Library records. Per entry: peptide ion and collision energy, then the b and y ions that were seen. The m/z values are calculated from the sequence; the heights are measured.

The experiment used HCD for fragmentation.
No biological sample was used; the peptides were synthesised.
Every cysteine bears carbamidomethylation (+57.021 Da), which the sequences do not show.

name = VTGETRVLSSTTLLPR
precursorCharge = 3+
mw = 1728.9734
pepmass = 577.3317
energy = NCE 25
Ion m/z;Rel. Int.;annotation
201.123;200;b2
272.172;40;y2
300.197;20;y5²⁺
372.206;20;b7²⁺
385.256;60;y3
428.748;30;b8²⁺
498.340;90;y4
599.388;110;y5
672.404;90;y12²⁺
700.435;40;y6
736.925;30;y13²⁺
743.405;60;b7
765.436;1000;y14²⁺
787.467;30;y7
815.960;480;y15²⁺
856.489;30;b8
874.499;80;y8
943.521;20;b9
1030.553;20;b10

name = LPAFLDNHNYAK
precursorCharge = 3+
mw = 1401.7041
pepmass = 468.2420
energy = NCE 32
Ion m/z;Rel. Int.;annotation
147.113;535;y1
211.144;209;b2
218.150;337;y2
282.181;58;b3
316.661;128;y5²⁺
373.683;430;y6²⁺
381.213;163;y3
429.250;116;b4
487.738;639;y8²⁺
495.256;384;y4
511.756;47;b9²⁺
561.272;1000;y9²⁺
596.791;953;y10²⁺
632.315;221;y5
645.317;442;y11²⁺
746.358;314;y6
771.404;23;b7
861.385;756;y7
974.469;535;y8
1121.537;233;y9
1192.575;116;y10

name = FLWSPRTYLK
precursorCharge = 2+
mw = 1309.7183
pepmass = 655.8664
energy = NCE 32
Ion m/z;Rel. Int.;annotation
147.113;230;y1
260.197;70;y2
261.160;310;b2
389.235;40;y6²⁺
432.751;30;y7²⁺
447.239;40;b3
524.308;20;y4
525.790;450;y8²⁺
534.271;40;b4
582.332;210;y9²⁺
680.409;20;y5
777.462;380;y6
787.425;10;b6
864.494;560;y7
888.473;30;b7
1050.573;1000;y8
1163.657;70;y9
1164.620;160;b9

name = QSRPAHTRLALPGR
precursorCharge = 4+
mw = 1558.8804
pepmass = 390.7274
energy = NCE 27
Ion m/z;Rel. Int.;annotation
165.100;300;y3²⁺
175.119;180;y1
232.140;140;y2
312.170;90;b8³⁺
329.193;1000;y3
340.874;80;y9³⁺
364.553;20;y10³⁺
372.199;40;b3
373.544;30;b10³⁺
391.753;30;y7²⁺
396.904;80;y11³⁺
442.277;510;y4
443.590;20;b12³⁺
448.937;50;y12³⁺
462.597;20;b13³⁺
477.948;530;y13³⁺
510.807;160;y9²⁺
513.314;70;y5
540.289;40;b5
546.325;80;y10²⁺
559.812;160;b10²⁺
594.852;180;y11²⁺
616.355;40;b11²⁺
626.398;60;y6

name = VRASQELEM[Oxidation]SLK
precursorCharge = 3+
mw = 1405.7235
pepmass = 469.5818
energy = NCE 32
Ion m/z;Rel. Int.;annotation
147.113;200;y1
207.627;20;b4²⁺
256.177;140;b2
260.197;90;y2
271.656;70;b5²⁺
312.157;10;y5²⁺
327.214;90;b3
336.177;60;b6²⁺
347.229;220;y3
368.699;60;y6²⁺
414.246;390;b4
494.264;320;y4
542.305;780;b5
623.307;780;y5
671.347;1000;b6
736.391;370;y6
784.431;80;b7
865.434;100;y7
913.474;30;b8

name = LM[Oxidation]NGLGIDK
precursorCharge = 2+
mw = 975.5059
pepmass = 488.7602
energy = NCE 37
Ion m/z;Rel. Int.;annotation
147.113;510;y1
261.127;290;b2
262.140;940;y2
375.170;40;b3
375.224;250;y3
432.191;60;b4
432.245;1000;y4
545.329;230;y5
602.351;590;y6
716.394;900;y7
863.429;270;y8

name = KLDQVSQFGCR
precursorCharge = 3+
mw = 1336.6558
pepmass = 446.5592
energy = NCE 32
Ion m/z;Rel. Int.;annotation
175.119;190;y1
242.186;30;b2
243.140;20;b4²⁺
270.123;60;y4²⁺
292.674;10;b5²⁺
335.150;70;y2
336.190;50;b6²⁺
357.213;60;b3
392.171;800;y3
485.272;320;b4
539.240;1000;y4
584.340;240;b5
667.298;280;y5
671.372;80;b6
754.330;210;y6
799.431;60;b7

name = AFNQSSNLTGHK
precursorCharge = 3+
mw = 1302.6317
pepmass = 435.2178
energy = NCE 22
Ion m/z;Rel. Int.;annotation
147.113;20;y1
219.113;200;b2
278.166;20;y5²⁺
333.156;20;b3
335.188;20;y6²⁺
341.193;40;y3
378.704;20;y7²⁺
422.220;100;y8²⁺
442.241;100;y4
461.214;20;b4
486.249;90;y9²⁺
543.270;1000;y10²⁺
555.325;40;y5
616.805;160;y11²⁺
669.368;40;y6
749.321;10;b7
756.400;50;y7
843.432;130;y8

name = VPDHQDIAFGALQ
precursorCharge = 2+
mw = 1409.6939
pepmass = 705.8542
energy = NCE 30
Ion m/z;Rel. Int.;annotation
147.076;660;y1
197.128;30;b2
260.160;430;y2
331.198;20;y3
388.219;30;y4
403.196;30;b7²⁺
438.714;60;b8²⁺
449.214;50;b4
512.248;70;b9²⁺
535.287;50;y5
540.759;570;b10²⁺
576.278;280;b11²⁺
577.273;60;b5
606.325;20;y6
632.820;20;b12²⁺
692.300;140;b6
805.384;240;b7
876.421;380;b8
1023.489;220;b9
1080.511;270;b10
1151.548;1000;b11
1264.632;200;b12

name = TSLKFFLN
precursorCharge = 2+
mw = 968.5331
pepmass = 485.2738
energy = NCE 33
Ion m/z;Rel. Int.;annotation
133.061;1000;y1
189.087;310;b2
246.145;160;y2
430.266;50;b4
540.282;60;y4
577.334;160;b5
668.377;320;y5
724.403;250;b6
781.461;290;y6
837.487;90;b7
868.493;130;y7

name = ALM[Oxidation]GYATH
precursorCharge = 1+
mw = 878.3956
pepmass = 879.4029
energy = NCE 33
Ion m/z;Rel. Int.;annotation
156.077;1000;y1
185.128;130;b2
257.124;910;y2
328.162;670;y3
332.164;160;b3
389.185;280;b4
491.225;230;y4
548.246;410;y5
552.249;160;b5
623.286;150;b6
695.282;150;y6
808.366;70;y7

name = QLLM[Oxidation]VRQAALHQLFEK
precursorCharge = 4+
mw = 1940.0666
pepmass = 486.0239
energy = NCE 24
Ion m/z;Rel. Int.;annotation
147.113;121;y1
242.150;52;b2
355.234;34;b3
401.216;69;y6²⁺
423.224;34;y3
447.586;259;y11³⁺
480.609;793;y12³⁺
493.277;34;y8²⁺
528.795;34;y9²⁺
529.621;724;y13³⁺
536.308;86;y4
567.315;1000;y14³⁺
592.825;52;y10²⁺
598.994;34;b15³⁺
605.010;138;y15³⁺
664.366;138;y5
720.410;17;y12²⁺
801.425;69;y6

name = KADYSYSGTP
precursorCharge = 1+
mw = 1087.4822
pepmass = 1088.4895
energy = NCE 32
Ion m/z;Rel. Int.;annotation
315.166;240;b3
565.262;340;b5
728.325;480;b6
815.357;300;b7
872.378;200;b8
973.426;1000;b9